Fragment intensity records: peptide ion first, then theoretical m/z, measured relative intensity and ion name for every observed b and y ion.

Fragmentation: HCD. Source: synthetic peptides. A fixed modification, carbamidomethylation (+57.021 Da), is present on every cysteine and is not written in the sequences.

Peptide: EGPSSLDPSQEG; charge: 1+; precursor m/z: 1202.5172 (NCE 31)
205.082|2 y(2)
284.124|2 b(3)
333.140|15 y(3)
371.156|3 b(4)
420.173|7 y(4)
458.188|3 b(5)
517.225|100 y(5)
571.272|4 b(6)
632.252|22 y(6)
686.299|18 b(7)
745.336|3 y(7)
870.384|3 b(9)
998.443|5 b(10)
1016.453|9 y(10)
1127.485|3 b(11)

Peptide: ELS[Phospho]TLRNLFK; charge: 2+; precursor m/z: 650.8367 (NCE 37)
147.113|100 y(1)
243.134|6 b(2)
294.181|73 y(2)
339.208|1 y(5)^2
395.750|2 y(6)^2
407.265|8 y(3)
521.308|9 y(4)
677.409|23 y(5)
790.493|24 y(6)
894.408|2 b(7)
1007.492|1 b(8)
1058.539|2 y(8)

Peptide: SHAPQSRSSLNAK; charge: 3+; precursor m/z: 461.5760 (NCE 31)
147.113|17 y(1)
218.150|8 y(2)
225.098|70 b(2)
296.135|28 b(3)
332.193|3 y(3)
469.726|5 b(9)^2
495.770|3 y(9)^2
526.268|5 b(10)^2
544.296|78 y(10)^2
579.815|100 y(11)^2
583.289|11 b(11)^2
618.808|3 b(12)^2
862.474|2 y(8)
990.533|2 y(9)

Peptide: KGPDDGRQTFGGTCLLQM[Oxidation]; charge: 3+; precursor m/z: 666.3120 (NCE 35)
166.053|100 y(1)
186.124|3 b(2)
294.112|24 y(2)
398.203|6 b(4)
407.196|4 y(3)
478.233|1 b(9)^2
513.230|6 b(5)
551.767|3 b(10)^2
580.278|3 b(11)^2
608.789|8 b(12)^2
659.313|15 b(13)^2
739.328|54 b(14)^2
795.870|34 b(15)^2
852.412|12 b(16)^2
916.441|5 b(17)^2
955.459|1 b(9)
1042.470|1 y(9)
1102.528|2 b(10)
1216.571|1 b(12)

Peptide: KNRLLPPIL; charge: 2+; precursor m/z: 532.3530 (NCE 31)
132.102|5 y(1)
313.211|3 b(5)^2
342.239|7 y(3)
361.737|47 b(6)^2
399.246|4 b(3)
410.264|100 b(7)^2
439.292|52 y(4)
466.806|58 b(8)^2
512.330|4 b(4)
625.414|51 b(5)
722.467|17 b(6)
932.604|10 b(8)
935.604|4 y(8)

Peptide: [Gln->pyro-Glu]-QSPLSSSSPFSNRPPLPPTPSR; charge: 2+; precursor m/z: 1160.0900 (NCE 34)
175.119|35 y(1)
262.151|2 y(2)
296.124|36 b(3)
359.204|26 y(3)
409.208|39 b(4)
460.251|3 y(4)
496.240|24 b(5)
557.304|11 y(5)
616.349|3 y(11)^2
654.357|100 y(6)
659.865|5 y(12)^2
781.926|23 y(14)^2
825.442|11 y(15)^2
864.494|8 y(8)
868.958|7 y(16)^2
912.474|4 y(17)^2
955.990|4 y(18)^2
961.547|89 y(9)
1061.058|10 y(20)^2
1358.634|23 b(13)
1665.823|12 b(16)

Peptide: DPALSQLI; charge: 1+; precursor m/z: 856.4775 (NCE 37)
132.102|5 y(1)
213.087|38 b(2)
245.186|4 y(2)
284.124|100 b(3)
397.208|19 b(4)
484.240|7 b(5)
612.299|3 b(6)

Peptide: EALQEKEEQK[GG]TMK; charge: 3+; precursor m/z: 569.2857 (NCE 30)
147.113|24 y(1)
201.087|31 b(2)
278.153|18 y(2)
314.171|2 b(3)
375.202|2 y(5)^2
379.201|28 y(3)
568.292|51 y(8)^2
621.339|34 y(4)
632.814|100 y(9)^2
696.843|96 y(10)^2
749.397|22 y(5)
753.385|99 y(11)^2
788.904|24 y(12)^2
878.440|17 y(6)
1007.483|18 y(7)
1135.578|4 y(8)
1264.620|4 y(9)

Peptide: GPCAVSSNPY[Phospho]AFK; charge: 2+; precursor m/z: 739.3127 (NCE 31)
147.113|8 y(1)
155.081|13 b(2)
294.181|6 y(2)
315.112|43 b(3)
365.218|7 y(3)
386.149|33 b(4)
485.218|15 b(5)
572.250|1 b(6)
608.248|2 y(4)
705.301|54 y(5)
710.802|5 y(12)^2
819.344|16 y(6)
906.376|29 y(7)
993.408|100 y(8)
1092.476|46 y(9)
1163.513|32 y(10)
1323.544|9 y(11)

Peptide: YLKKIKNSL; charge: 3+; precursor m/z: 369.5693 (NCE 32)
132.102|89 y(1)
219.134|44 y(2)
277.155|22 b(2)
333.177|11 y(3)
415.777|56 y(7)^2
461.272|89 y(4)
472.319|33 y(8)^2
488.303|22 b(8)^2
574.356|44 y(5)
702.451|100 y(6)
830.546|22 y(7)

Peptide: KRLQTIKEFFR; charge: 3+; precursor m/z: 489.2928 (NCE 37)
175.119|54 y(1)
199.647|2 b(3)^2
263.677|2 b(4)^2
285.203|4 b(2)
314.200|4 b(5)^2
322.187|14 y(2)
363.700|7 y(5)^2
398.287|4 b(3)
469.256|46 y(3)
526.346|14 b(4)
598.298|100 y(4)
627.394|23 b(5)
669.388|2 y(10)^2
726.393|86 y(5)
740.478|12 b(6)
839.477|11 y(6)
940.525|5 y(7)